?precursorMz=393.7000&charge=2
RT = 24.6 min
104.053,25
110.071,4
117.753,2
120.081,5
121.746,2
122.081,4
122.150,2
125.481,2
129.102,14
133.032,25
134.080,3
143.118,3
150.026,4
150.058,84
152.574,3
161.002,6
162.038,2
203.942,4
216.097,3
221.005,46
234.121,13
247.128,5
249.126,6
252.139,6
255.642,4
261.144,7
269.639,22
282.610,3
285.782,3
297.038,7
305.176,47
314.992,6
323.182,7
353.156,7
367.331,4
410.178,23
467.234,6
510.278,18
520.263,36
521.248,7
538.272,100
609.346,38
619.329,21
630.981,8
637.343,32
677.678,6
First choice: KGHSGAVM (probable)
Mods: none; Mass error: +0.0 ppm; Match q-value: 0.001; From protein: U5 small nuclear ribonucleoprotein 40 kDa protein (SNRNP40, Q96DI7); Protein's organism: Homo sapiens; Residues the ladder does not order: K1-H3, S4-G5
Marked peaks: b6 (538.272) | y1 (150.058) | a7 (609.346) | b6-18 (520.263) | b7 (637.343) | Imm-M (104.053) | b6^2 (269.639) | b7-18 (619.329) | a6 (510.278) | b5^2 (234.121) | internal-HSGA (353.156) | b6-17 (521.248) | b3 (323.182) | y2 (249.126) | b5 (467.234) | Imm-H (110.071) | internal-SGA (216.097)

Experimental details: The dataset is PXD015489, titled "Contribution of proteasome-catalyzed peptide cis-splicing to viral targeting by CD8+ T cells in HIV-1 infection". Derived from Homo sapiens. Recorded for this sample: strain: CD4.221 HLA-C*03:03 transfectant; material: B cell line cells; treatment: HIV-1 NL4-3 infection; extract: HLA class I-bound peptides (W6/32 immunoprecipitation). These are peptides measured without any protease digest. For these measurements the instrument was Orbitrap Fusion Lumos.